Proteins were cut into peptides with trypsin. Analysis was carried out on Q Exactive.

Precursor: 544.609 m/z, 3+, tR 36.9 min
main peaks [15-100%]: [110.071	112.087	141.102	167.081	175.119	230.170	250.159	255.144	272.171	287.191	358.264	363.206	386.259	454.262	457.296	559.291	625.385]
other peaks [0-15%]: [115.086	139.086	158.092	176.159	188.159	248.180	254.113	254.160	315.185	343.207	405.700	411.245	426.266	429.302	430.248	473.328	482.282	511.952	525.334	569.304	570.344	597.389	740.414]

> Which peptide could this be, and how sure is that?
[TMT6plex]-GVAPADS[Phospho]PEAPRR, probability 98%

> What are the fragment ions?
457.296 is b(3), 175.119 is y(1), 230.170 is whole tag, 386.259 is b(2), 358.264 is a(2), 287.191 is b(1), 112.087 is imm. R-NH3, 250.159 is y(4)++, 363.206 is y(6)++, 625.385 is b(5), 429.302 is a(3), 482.282 is y(4)-NH3, 597.389 is a(5), 411.245 is y(3)-NH3, 254.160 is int. PR, 740.414 is b(6), 158.092 is y(1)-NH3, 511.952 is parent-H3PO4+++

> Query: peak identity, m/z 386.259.
The m/z 386.259 peak is b(2), meaning the first 2 residues (GV), charge 1+.

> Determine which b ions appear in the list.
b1, b2, b3, b5 and b6.

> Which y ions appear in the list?
y1, y4 and y6.

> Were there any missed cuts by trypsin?
It contains 1, located after R12.